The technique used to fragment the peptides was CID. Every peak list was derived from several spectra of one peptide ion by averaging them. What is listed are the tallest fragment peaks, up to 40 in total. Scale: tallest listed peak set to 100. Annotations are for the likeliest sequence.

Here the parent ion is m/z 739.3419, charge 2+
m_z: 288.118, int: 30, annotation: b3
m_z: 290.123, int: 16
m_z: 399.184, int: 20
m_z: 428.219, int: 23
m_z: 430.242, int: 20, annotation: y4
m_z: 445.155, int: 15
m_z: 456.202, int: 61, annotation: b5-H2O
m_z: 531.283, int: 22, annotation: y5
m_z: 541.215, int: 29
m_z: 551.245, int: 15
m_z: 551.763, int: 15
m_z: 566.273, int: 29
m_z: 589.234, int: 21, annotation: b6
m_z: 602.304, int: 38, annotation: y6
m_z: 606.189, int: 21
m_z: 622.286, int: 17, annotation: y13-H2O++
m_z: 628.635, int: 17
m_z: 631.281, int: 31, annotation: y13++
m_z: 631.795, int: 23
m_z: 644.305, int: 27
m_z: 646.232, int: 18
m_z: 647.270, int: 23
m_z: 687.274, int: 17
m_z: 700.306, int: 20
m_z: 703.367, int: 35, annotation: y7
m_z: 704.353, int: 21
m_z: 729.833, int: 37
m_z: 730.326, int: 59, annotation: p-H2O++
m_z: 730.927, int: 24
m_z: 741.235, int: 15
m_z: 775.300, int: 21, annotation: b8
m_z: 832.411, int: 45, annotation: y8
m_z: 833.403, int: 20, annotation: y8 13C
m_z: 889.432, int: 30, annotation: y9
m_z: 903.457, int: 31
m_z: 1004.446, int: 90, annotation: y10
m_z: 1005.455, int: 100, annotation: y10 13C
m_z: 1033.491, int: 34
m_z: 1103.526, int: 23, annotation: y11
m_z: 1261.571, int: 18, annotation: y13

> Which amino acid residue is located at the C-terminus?
R (arginine).

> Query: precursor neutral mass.
It comes to 1476.669 Da, via (m/z − 1.00728) × 2.

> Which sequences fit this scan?
TDASVDGETATGTPR, 99%